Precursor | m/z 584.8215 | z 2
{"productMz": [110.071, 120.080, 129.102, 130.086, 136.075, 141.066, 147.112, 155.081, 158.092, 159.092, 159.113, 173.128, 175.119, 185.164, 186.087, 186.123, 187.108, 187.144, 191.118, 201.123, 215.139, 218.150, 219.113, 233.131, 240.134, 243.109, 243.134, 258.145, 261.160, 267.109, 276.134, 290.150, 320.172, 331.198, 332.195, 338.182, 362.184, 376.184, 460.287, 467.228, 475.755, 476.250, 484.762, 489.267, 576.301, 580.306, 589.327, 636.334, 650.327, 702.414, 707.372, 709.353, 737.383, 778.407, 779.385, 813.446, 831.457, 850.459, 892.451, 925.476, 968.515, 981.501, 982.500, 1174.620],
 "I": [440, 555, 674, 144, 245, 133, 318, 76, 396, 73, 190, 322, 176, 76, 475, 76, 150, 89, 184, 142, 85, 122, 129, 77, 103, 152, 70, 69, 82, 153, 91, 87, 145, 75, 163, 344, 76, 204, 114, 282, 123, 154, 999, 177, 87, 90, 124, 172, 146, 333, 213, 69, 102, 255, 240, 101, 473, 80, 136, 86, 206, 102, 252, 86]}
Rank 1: SLHEIEKNAK
Confidence: 99%
Modified residues: none
Chemical formula: C50H85N15O17
Calculated mass: 1167.6248 Da
Mass error: +3.1 ppm
Share of listed intensity explained: 59%
Measured neutral mass: 1167.628 Da
Order taken from the database: S1-L2
Annotation:
y8^2 484.76
y1-H2O 129.10
internal NA 186.09
y7 831.46
immonium H 110.07
internal NA-CO 158.09
b3 338.18
y6 702.41
a2 173.13
y1 147.11
b4 467.23
y8 968.52
y3 332.20
b8^2 476.25
internal HE 267.11
b3-H2O 320.17
y1-NH3 130.09
b2 201.12
y5 589.33
y8-H2O^2 475.76
y2 218.15
y4 460.29
internal EK-H2O 240.13
y7-H2O 813.45
b5 580.31
precursor-NH3^2 576.30
internal EI-CO 215.14
internal EI 243.13
internal EK 258.15
b6 709.35

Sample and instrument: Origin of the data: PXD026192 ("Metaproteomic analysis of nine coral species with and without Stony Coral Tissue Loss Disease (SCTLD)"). Conditions of this sample: organism: Pseudodiploria strigosa; material: coral nubbin (tissue with skeleton). The digestion used trypsin. These spectra were measured on Orbitrap Fusion Lumos.